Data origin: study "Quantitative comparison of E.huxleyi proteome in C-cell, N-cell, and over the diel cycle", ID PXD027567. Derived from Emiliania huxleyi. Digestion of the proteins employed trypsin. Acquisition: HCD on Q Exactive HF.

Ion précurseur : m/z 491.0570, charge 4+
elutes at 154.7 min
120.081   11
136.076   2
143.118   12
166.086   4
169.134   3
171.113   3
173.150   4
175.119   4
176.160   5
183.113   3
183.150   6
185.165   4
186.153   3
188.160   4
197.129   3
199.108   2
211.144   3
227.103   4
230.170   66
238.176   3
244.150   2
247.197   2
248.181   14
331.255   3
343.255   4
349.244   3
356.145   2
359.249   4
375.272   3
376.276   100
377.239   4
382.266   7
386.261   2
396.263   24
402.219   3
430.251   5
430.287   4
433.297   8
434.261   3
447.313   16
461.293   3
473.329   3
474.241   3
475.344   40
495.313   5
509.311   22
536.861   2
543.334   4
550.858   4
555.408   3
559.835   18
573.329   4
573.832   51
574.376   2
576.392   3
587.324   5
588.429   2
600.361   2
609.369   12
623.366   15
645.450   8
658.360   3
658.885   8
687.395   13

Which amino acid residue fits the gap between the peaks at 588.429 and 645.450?
Gap: 57.021 | Match: glycine (G) | Residue mass: 57.021

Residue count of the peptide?
Number of residues: 12.

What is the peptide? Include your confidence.
(+229.16)-FGK(+229.16)PEEVAGLVK(+229.16), confident, 99%

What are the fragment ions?
120.081 = Imm-F; 143.118 = VA-CO internal; 171.113 = VA internal; 199.108 = PE-CO internal; 227.103 = PE internal; 230.170 = whole tag; 238.176 = y2²⁺; 349.244 = a1; 356.145 = PEE internal; 359.249 = y1-NH3; 376.276 = y1; 377.239 = b1; 396.263 = b3²⁺; 434.261 = b2; 475.344 = y2; 509.311 = b5²⁺; 573.832 = b6²⁺; 588.429 = y3; 623.366 = b7²⁺; 645.450 = y4; 658.885 = b8²⁺; 687.395 = b9²⁺